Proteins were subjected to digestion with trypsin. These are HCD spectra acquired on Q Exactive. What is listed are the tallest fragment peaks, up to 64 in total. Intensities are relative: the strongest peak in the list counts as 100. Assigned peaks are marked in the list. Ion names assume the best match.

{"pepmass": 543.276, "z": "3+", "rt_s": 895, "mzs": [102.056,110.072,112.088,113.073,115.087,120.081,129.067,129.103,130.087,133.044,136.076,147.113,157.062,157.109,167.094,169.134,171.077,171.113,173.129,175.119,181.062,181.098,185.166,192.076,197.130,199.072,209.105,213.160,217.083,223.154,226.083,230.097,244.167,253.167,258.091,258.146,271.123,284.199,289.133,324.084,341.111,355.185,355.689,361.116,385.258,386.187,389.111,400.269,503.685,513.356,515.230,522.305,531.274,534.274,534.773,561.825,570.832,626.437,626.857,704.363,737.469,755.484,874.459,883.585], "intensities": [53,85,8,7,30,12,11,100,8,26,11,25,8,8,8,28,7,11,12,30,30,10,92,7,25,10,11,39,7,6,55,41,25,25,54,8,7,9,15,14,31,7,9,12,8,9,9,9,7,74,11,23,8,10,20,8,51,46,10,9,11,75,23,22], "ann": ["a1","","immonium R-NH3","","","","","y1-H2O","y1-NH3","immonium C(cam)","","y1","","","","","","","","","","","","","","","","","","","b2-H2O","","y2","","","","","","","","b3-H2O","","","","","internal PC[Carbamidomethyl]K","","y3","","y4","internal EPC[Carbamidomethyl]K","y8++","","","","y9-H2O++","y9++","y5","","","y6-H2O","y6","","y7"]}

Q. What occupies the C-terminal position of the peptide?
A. Residue: lysine (K).

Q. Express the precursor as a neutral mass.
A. Multiplying (m/z − 1.00728) by 3 gives a neutral mass of 1626.806 Da.

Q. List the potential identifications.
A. ENDEPC[Carbamidomethyl]KEILRPK
Assignment confidence: 99%

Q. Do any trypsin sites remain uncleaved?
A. After K7; 1 in total.

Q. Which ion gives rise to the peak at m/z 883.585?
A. m/z 883.585 is identified as y7, representing the last 7 residues (KEILRPK), charge 1+.

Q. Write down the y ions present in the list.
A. y1, y2, y3, y4, y5, y6, y7, y8 and y9.